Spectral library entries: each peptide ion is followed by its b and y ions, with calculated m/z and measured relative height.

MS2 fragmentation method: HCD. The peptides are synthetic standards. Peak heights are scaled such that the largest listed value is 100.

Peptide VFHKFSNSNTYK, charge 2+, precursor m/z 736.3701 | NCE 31
• 147.113|13 [y1]
• 247.144|3 [b2]
• 310.176|16 [y2]
• 384.203|61 [b3]
• 411.224|8 [y3]
• 512.298|17 [b4]
• 525.267|2 [y4]
• 544.772|7 [y9++]
• 581.786|4 [b10++]
• 612.299|6 [y5]
• 613.302|100 [y10++]
• 659.366|10 [b5]
• 663.317|2 [b11++]
• 686.836|23 [y11++]
• 726.342|6 [y6]
• 746.398|2 [b6]
• 813.374|30 [y7]
• 860.441|2 [b7]
• 947.473|2 [b8]
• 960.442|84 [y8]
• 1061.516|6 [b9]
• 1088.537|57 [y9]
• 1162.564|5 [b10]
• 1225.596|13 [y10]
• 1325.627|3 [b11]

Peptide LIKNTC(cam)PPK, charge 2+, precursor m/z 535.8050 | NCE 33
• 147.113|9 [y1]
• 227.175|12 [b2]
• 244.166|21 [y2]
• 341.218|65 [y3]
• 422.721|69 [y7++]
• 469.313|5 [b4]
• 479.263|22 [y8++]
• 501.249|10 [y4]
• 602.297|15 [y5]
• 716.340|72 [y6]
• 730.392|7 [b6]
• 844.435|100 [y7]
• 957.519|10 [y8]

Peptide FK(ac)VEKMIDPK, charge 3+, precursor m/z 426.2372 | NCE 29
• 147.113|19 [y1]
• 209.128|2 [b3++]
• 244.166|100 [y2]
• 318.181|30 [b2]
• 403.217|2 [b6++]
• 417.250|11 [b3]
• 472.277|2 [y4]
• 517.273|5 [b8++]
• 546.292|5 [b4]
• 565.318|2 [y9++]
• 603.317|4 [y5]
• 674.387|2 [b5]
• 805.428|9 [b6]

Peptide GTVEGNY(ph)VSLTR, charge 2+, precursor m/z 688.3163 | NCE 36
• 159.076|12 [b2]
• 175.119|26 [y1]
• 258.145|6 [b3]
• 276.167|16 [y2]
• 387.187|1 [b4]
• 389.251|10 [y3]
• 466.716|2 [y7++]
• 476.283|43 [y4]
• 495.226|2 [y8++]
• 575.351|32 [y5]
• 818.381|25 [y6]
• 989.445|100 [y8]
• 1100.466|43 [b10]
• 1118.488|19 [y9]
• 1217.556|4 [y10]

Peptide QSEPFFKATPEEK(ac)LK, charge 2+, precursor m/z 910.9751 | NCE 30
• 147.113|18 [y1]
• 216.098|13 [b2]
• 260.197|19 [y2]
• 345.140|21 [b3]
• 430.302|18 [y3]
• 559.345|14 [y4]
• 589.262|5 [b5]
• 616.848|11 [y10++]
• 736.330|9 [b6]
• 738.909|100 [y12++]
• 781.380|2 [b13++]
• 785.440|65 [y6]
• 803.430|16 [y13++]
• 837.922|2 [b14++]
• 846.946|9 [y14++]
• 886.488|38 [y7]
• 935.462|6 [b8]
• 957.525|65 [y8]
• 1036.510|11 [b9]
• 1085.620|45 [y9]
• 1232.688|23 [y10]
• 1262.605|2 [b11]
• 1379.757|8 [y11]
• 1391.648|11 [b12]
• 1476.810|37 [y12]

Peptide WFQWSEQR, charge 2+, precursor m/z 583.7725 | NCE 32
• 175.119|15 [y1]
• 303.178|28 [y2]
• 334.155|21 [b2]
• 417.199|3 [y6++]
• 432.220|13 [y3]
• 462.214|12 [b3]
• 519.252|48 [y4]
• 705.331|79 [y5]
• 833.390|100 [y6]
• 980.458|45 [y7]